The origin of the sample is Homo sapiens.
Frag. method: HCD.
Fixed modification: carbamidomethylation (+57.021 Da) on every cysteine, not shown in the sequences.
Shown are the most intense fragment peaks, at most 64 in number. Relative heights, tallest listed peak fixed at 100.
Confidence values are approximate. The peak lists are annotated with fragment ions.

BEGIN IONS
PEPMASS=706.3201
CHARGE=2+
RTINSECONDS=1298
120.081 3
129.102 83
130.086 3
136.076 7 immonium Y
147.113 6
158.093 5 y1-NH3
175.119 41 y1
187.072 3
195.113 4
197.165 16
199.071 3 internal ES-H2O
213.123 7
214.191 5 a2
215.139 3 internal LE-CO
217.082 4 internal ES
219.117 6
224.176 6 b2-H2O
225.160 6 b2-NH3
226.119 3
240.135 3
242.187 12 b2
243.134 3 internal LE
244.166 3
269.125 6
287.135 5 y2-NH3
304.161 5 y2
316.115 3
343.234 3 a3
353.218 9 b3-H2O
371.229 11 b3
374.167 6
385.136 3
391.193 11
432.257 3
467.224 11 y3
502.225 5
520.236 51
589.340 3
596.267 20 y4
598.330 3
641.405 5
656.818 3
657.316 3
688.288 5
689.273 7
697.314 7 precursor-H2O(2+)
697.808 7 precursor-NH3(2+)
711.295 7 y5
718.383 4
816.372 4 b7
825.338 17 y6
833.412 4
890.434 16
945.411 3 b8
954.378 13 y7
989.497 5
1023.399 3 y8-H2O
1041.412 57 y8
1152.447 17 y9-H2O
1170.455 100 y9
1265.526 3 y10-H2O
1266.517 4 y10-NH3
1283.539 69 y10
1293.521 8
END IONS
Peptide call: KLESENDEYER (high, 99%)
Chemical formula: C58H90N16O25
Precursor error: -0.5 ppm
Intensity explained: 62%
Cleavages seen: 10 of 10
From protein: Pre-mRNA-processing factor 6 (PRPF6, O94906)
Residues: 650-660
Organism: Homo sapiens
Observed mass: 1410.626 Da